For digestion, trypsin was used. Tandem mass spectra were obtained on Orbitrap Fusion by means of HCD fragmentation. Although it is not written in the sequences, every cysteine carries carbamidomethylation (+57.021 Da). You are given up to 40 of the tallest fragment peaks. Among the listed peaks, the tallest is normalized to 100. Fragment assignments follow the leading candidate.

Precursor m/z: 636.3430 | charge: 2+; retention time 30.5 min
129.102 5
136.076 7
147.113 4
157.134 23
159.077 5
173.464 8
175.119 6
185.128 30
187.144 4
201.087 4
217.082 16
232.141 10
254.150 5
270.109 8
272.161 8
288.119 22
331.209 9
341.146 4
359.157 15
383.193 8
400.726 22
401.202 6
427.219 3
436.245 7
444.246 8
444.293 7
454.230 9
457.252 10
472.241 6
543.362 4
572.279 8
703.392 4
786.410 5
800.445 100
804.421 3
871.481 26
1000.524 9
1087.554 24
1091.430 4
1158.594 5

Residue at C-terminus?
Arginine (R).

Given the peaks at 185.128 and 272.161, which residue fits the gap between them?
Delta = 87.033; match: serine (S) (residue mass 87.032).

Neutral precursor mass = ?
Using (m/z − 1.00728) × 2, the mass is 1270.671 Da.

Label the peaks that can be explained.
y1 = 175.12, y2 = 232.14, y3 = 331.21, y4 = 444.29, y8 = 871.48, y8^2 = 436.25, y9 = 1000.52, y10 = 1087.55, y11 = 1158.59, b2 = 185.13, b3 = 272.16, b4 = 401.20, b3-18 = 254.15, b4-18 = 383.19, a2 = 157.13, int. ASE-18 = 270.11, int. ASE = 288.12

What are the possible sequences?
* IASEGPCILVGR | 0.99

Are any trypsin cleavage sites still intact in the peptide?
Missed cleavages: none.

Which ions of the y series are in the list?
y1, y2, y3, y4, y8, y9, y10 and y11.

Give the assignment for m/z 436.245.
The signal at m/z 436.245 corresponds to y8^2, namely the last 8 residues (GPCILVGR), charge 2+.